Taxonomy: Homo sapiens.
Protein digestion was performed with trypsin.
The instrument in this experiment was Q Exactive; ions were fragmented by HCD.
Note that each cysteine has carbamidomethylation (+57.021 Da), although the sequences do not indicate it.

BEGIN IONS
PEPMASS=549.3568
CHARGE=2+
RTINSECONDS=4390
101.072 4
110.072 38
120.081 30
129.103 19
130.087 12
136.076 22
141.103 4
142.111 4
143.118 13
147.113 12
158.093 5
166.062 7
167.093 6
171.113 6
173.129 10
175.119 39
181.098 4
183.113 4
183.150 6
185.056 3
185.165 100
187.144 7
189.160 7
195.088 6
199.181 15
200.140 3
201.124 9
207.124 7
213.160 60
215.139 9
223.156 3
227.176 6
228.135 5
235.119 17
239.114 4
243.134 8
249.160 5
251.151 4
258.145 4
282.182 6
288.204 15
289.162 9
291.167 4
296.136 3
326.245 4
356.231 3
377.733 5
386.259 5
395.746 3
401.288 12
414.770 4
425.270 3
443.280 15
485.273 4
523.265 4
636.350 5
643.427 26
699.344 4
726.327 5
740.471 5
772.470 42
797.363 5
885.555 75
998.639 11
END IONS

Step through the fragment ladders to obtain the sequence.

Precursor: m/z 549.3568; charge: 2+; neutral mass: 1096.699 Da.

y ions, from the C-terminus, starting at water plus a proton (19.018):
y1 175.119: +156.101 = R
y2 288.204: +113.085 = L/I
y3 401.288: +113.084 = L/I
y? 643.427: +242.139 = possibly E + L/I, or K + N (order not shown)
y? 772.470: +129.043 = E
y? 885.555: +113.085 = L/I
y? 998.639: +113.084 = L/I
Last y -> MH+ (whole peptide): 99.07 = V

In the b series, reading runs from the N-terminus and begins at a proton (1.007):
b2 213.160: +212.153 = possibly L/I + V (order not shown)
b3 326.245: +113.085 = L/I

That gives VLLE[242.139]LLR; these steps do not settle the rest. Mass does not tell L from I, so L stands for either.

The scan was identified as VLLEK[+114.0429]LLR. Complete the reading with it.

242.139 Da is K[+114.0429], whose residues add up to 242.138.
Whole peptide: calculated 1096.697 Da, measured 1096.699.

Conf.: secure
Peaks accounted for: 158.093 -> y1-NH3, 175.119 -> y1, 185.165 -> a2, 199.181 -> internal-LL-CO, 213.160 -> b2, 215.139 -> internal-LE-CO, 227.176 -> internal-LL, 243.134 -> internal-LE, 288.204 -> y2, 326.245 -> b3, 356.231 -> internal-K[+114.0429]L, 377.733 -> y5-H2O++, 401.288 -> y3, 443.280 -> y6++, 485.273 -> internal-LEK[+114.0429], 643.427 -> y4, 772.470 -> y5, 885.555 -> y6, 998.639 -> y7